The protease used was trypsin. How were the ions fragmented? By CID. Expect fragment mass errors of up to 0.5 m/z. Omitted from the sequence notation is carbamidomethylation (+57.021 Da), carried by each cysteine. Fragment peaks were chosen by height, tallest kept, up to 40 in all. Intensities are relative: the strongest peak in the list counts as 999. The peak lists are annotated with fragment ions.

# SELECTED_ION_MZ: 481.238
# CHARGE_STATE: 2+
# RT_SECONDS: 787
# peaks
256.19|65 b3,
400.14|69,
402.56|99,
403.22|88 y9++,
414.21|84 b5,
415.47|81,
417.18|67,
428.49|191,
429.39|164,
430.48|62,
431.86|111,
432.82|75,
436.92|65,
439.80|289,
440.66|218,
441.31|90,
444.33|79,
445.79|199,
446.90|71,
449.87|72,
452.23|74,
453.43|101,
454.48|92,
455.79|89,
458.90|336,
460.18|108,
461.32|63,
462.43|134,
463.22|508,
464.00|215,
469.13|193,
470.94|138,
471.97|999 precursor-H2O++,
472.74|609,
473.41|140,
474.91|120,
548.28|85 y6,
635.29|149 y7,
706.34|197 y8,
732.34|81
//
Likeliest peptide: GVVASSDGGGR
How sure: 99%
Modified residues: none; Monoisotopic mass: 960.4625 Da; Explained intensity: 25%; Cleavages seen: 4 of 10; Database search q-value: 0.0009